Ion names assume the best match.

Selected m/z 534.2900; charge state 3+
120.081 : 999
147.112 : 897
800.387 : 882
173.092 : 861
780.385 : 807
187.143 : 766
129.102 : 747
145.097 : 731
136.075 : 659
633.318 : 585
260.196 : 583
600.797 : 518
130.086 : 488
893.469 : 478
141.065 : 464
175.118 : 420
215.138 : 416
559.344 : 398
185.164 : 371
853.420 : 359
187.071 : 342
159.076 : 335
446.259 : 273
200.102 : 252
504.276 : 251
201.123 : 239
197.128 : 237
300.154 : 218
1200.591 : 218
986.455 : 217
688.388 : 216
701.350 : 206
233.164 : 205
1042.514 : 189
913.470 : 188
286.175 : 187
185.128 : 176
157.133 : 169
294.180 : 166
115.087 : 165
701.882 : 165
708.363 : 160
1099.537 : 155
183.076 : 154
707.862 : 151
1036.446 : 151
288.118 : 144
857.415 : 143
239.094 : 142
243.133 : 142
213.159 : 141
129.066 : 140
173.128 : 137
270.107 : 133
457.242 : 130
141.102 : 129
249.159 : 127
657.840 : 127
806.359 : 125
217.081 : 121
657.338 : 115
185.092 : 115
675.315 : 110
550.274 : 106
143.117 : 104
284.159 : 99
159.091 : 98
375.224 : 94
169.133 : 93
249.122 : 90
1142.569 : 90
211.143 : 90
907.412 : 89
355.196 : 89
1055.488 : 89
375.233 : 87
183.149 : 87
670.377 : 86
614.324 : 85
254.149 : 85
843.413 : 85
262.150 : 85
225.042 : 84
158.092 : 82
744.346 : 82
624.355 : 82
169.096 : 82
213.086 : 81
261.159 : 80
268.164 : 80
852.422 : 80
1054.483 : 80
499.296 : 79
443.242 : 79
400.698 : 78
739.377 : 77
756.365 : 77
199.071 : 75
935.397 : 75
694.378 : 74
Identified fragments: y1-H2O (129.102); y1-NH3 (130.086); y1 (147.112); b2-NH3 (183.076); b2 (200.102); y2 (260.196); internal-LAD (300.154); y3 (375.224); b7++ (400.698); y4 (446.259); b8++ (457.242); y5 (559.344); y6-H2O (670.377); y6 (688.388); b7 (800.387); b8 (913.470); b9 (1042.514)
Suggested sequence: AQLRDTDLELADLK, near certain
Calculated monoisotopic mass: 1599.8468 Da
Precursor mass error: +0.9 ppm
Bonds covered: 8 of 13
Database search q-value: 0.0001
Protein: Protein phosphatase 1 regulatory subunit (PPP1R12A, A0A671XEX0)
Position in protein: 989-1002
Stretches of unproven order: A1-Q2, L3-D7
Probable co-eluting peptide: ADTLTLEERDYFK (3+, m/z 534.27): b2 (187.071); b3 (288.118); y2 (294.180); y6 (857.415); y7 (986.455); y8 (1099.537); y9 (1200.591)

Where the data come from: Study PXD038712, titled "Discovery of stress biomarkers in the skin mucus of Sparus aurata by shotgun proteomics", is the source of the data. The analysed material came from Sparus aurata. Sample details: material: skin mucus; treatment: hypoxia. Digestion enzyme: trypsin. The spectra were recorded on Q Exactive.